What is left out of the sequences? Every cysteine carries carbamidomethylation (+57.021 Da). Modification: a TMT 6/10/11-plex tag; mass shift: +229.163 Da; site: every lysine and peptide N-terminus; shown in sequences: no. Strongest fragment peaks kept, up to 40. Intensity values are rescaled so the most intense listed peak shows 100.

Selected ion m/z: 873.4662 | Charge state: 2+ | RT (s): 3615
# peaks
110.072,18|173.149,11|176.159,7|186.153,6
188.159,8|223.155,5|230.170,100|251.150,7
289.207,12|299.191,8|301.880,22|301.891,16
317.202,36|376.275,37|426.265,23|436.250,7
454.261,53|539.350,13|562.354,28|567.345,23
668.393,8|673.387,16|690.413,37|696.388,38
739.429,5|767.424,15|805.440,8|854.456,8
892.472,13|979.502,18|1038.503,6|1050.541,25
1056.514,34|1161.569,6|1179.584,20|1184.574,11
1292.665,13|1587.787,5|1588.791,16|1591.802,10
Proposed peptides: {"SHLEASSDQWK": 0.99}
Mods: only the fixed ones
Chemical formula: C71[13C]8H122N18[15N]2O24
Precursor mass error: +1.6 ppm
Intensity explained: 85%
Backbone bonds with an ion: 10 of 10
Protein: Dystrophin (Dmd, P11531)
Position in protein: 2791-2801
Protein's organism: Mus musculus
Neutral mass: 1744.918 Da
Stretches of unproven order: none
Fragment annotation: 230.170: cleaved tag, 454.261: b2, 696.388: b4, 690.413: y3, 376.275: y1, 317.202: b1, 1056.514: b8, 562.354: y2, 1050.541: y7, 426.265: a2, 567.345: b3, 1179.584: y8, 110.072: immonium H, 979.502: y6, 673.387: y3-NH3, 767.424: b5, 1292.665: y9, 892.472: y5, 539.350: a3, 289.207: a1, 1184.574: b9, 805.440: y4, 668.393: a4, 854.456: b6, 251.150: internal HL, 436.250: b2-H2O, 1038.503: b8-H2O, 1161.569: y8-H2O, 223.155: internal HL-CO, 739.429: a5

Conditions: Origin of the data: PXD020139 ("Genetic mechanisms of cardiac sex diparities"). Source species: Mus musculus. Experimental condition: material: heart; mixed conditions: sexes and strains or genotypes in one TMT set; fraction: 3. Protease used: trypsin. Note that the data were acquired on Q Exactive HF with HCD fragmentation.